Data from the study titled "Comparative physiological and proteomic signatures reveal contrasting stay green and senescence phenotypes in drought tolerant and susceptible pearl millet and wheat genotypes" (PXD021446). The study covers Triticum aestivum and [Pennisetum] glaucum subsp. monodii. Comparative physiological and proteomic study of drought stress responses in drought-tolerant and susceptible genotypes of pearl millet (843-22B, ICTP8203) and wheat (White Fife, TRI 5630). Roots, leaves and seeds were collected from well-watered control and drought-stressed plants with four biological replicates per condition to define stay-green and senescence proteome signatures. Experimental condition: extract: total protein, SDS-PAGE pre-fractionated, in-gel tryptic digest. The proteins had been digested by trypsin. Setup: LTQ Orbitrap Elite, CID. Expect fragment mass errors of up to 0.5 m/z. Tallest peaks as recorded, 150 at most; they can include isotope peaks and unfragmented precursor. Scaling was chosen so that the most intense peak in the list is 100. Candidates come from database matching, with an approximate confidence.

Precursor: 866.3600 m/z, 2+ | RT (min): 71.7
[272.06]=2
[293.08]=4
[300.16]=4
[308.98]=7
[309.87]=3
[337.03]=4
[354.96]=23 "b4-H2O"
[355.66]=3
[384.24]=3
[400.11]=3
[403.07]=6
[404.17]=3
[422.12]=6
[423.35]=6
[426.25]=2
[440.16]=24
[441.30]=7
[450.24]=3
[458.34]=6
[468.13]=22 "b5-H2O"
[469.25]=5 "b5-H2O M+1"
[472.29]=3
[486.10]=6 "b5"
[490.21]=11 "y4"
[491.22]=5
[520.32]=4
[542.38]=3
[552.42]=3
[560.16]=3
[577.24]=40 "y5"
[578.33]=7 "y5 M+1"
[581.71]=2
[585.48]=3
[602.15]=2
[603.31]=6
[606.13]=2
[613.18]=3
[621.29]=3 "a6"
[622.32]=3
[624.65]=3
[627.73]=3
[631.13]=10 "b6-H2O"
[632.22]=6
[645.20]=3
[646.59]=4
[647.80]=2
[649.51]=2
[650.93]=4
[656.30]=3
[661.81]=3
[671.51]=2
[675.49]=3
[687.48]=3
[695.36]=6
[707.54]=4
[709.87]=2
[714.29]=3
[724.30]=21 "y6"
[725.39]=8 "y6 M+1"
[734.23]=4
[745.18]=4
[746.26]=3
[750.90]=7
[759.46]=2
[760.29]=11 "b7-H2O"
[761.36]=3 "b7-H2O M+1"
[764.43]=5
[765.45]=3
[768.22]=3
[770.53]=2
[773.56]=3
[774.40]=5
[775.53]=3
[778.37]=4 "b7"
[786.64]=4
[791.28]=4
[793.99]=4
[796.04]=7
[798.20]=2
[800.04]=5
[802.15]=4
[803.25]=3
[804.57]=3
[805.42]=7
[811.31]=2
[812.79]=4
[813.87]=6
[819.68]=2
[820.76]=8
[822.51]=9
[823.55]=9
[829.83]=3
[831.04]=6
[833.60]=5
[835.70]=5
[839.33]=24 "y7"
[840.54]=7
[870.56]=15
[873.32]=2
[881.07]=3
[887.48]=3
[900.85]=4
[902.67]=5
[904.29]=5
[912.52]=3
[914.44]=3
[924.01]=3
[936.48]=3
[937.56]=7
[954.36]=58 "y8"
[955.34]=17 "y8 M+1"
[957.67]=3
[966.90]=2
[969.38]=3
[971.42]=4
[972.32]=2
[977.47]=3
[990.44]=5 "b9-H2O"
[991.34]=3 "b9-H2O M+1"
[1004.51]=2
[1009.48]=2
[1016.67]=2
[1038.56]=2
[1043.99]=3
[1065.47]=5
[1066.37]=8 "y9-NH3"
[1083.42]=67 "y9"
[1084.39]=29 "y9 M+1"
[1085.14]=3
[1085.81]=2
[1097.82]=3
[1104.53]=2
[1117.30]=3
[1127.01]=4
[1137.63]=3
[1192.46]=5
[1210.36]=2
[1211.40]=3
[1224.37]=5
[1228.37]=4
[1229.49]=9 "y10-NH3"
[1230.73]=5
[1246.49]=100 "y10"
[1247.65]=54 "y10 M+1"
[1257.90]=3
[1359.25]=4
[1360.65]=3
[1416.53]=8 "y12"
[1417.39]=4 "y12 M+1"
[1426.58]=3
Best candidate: EGEGIYEDDFSSNNR
Probability correct: 99%
Alternative assignments: none close
PTMs: none; Molecular formula: C71H102N20O31; Error: +2.0 ppm; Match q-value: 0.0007; Measured neutral mass: 1730.705 Da; Residues whose order the peaks leave open: E1-E3, G4-I5, S12-R15